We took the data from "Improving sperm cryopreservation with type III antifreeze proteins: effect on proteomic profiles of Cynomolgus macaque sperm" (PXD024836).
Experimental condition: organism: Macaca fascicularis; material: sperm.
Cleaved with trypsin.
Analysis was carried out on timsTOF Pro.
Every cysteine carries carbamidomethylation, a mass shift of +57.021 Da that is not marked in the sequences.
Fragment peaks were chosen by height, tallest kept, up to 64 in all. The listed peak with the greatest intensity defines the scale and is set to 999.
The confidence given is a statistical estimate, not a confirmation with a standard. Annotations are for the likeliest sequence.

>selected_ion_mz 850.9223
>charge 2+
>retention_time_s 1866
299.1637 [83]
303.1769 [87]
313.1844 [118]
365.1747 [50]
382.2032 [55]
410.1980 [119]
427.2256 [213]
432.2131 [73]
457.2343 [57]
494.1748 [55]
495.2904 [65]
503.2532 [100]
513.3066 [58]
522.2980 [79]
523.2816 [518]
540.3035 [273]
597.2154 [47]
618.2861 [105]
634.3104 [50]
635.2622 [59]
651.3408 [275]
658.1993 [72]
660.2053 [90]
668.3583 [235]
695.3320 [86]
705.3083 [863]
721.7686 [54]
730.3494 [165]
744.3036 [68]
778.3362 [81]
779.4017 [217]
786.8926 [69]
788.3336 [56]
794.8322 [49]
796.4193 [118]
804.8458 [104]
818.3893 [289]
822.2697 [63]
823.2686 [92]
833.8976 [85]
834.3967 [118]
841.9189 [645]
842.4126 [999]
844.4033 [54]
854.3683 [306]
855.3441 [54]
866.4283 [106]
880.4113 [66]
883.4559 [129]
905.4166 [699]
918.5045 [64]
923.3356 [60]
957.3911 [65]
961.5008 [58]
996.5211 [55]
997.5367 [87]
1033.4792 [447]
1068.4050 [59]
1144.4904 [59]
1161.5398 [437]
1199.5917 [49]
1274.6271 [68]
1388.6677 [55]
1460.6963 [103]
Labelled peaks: 303.18 y2 +QR; 432.21 y3 +E; 503.25 y4 +A; 618.29 y5 +D; 705.31 y6 +S; 818.39 y7 +I; 905.42 y8 +S; 1033.48 y9 +Q; 1161.54 y10 +Q; 1274.63 y11 +L; 1388.67 y12 +N; 730.35 y13²⁺ +A; 786.89 y14²⁺ +I; 313.18 b3 +QIA; 427.23 b4 +N; 540.30 b5 +L; 668.36 b6 +Q; 796.42 b7 +Q; 883.46 b8 +S; 996.52 b9 +I; 1144.49 y10-NH3; 410.20 b4-NH3; 522.30 b5-H2O; 523.28 b5-NH3; 651.34 b6-NH3; 779.40 b7-NH3; 866.43 b8-NH3; 841.92 parent-H2O²⁺; 842.41 parent-NH3²⁺; 457.23 int LQQS
Possible identities:
1. QIANLQQSISDAEQR (confident, 99%)
Modified residues: none | Elemental formula: C69H117N23O27 | Monoisotopic mass: 1699.8489 Da | Matched intensity: 75% | Bond coverage: 13 of 14 | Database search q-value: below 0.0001